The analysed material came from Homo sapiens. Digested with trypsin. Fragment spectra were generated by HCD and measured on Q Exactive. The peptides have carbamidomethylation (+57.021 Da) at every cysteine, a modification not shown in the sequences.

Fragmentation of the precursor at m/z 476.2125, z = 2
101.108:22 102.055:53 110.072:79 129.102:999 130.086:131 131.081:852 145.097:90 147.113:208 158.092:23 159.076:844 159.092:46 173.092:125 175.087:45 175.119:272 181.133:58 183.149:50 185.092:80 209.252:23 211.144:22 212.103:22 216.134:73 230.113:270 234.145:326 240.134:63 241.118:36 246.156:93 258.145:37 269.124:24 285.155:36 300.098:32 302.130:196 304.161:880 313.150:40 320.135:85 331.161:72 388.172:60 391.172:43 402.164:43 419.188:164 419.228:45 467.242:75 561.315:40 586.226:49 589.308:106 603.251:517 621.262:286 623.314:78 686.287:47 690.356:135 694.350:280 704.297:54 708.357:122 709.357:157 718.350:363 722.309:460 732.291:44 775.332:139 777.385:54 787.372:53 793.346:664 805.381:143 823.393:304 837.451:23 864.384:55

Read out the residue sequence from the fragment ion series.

A neutral mass of 950.410 Da follows from the precursor at m/z 476.2125 with charge 2+.

y series, C-terminal residue first, counted from water plus a proton (19.018):
y1 175.119: +156.101 = R
y2 304.161: +129.042 = E
y3 419.188: +115.027 = D
y 621.262: +202.074 = a gap that fits A + M, or D + S (order open)
y 722.309: +101.047 = T
y 793.346: +71.037 = A
y 864.384: +71.038 = A
Whole peptide (MH+) minus the last y ion: 87.03 = S

b series read N-terminus first; origin at a proton (1.007):
b2 159.076: +158.069 = a gap that fits A + S, or G + T (order open)
b3 230.113: +71.037 = A
b4 331.161: +101.048 = T

From these steps alone: SAAT<202.074>DER.

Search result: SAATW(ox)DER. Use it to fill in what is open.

202.074 = W(ox) (calculated 202.074)
Calculated mass 950.409 Da; observed 950.410 Da.

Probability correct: 0.90
Annotated peaks: 175.119: y1, 304.161: y2, 419.188: y3, 621.262: y4, 722.309: y5, 793.346: y6, 864.384: y7, 159.076: b2, 230.113: b3, 331.161: b4, 158.092: y1-NH3, 402.164: y3-NH3, 603.251: y4-H2O, 302.130: y4-H2O++, 704.297: y5-H2O, 775.332: y6-H2O, 388.172: y6-H2O++, 212.103: b3-H2O, 313.150: b4-H2O, 131.081: a2, 145.097: internal AT-CO, 173.092: internal AT, 102.055: imm. E, 159.092: imm. W